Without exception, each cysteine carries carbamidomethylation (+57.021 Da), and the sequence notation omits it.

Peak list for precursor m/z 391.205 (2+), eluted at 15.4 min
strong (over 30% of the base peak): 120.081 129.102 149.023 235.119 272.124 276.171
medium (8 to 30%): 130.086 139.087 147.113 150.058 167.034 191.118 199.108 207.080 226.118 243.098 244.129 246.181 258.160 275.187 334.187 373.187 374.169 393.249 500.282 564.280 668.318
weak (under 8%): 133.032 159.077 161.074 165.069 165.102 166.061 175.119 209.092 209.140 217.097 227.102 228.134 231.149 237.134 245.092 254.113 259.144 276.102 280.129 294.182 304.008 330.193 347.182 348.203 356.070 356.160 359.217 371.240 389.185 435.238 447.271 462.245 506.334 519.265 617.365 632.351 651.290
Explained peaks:
- 150.06: y1
- 207.08: y2
- 668.32: y6
- 348.20: b3
- 447.27: b4
- 632.35: b6
- 651.29: y6-NH3
- 330.19: b3-H2O
Shortlist: {"IPHVQGM": 0.70}
Measured neutral mass: 780.395 Da

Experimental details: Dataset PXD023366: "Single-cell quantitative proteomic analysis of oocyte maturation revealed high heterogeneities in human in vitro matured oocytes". The specimen is from Homo sapiens. Recorded for this sample: material: oocyte (single cell); time: metaphase II; treatment: in vitro maturation. The digest was prepared with trypsin. The instrument was Q Exactive HF, and the fragmentation method was HCD.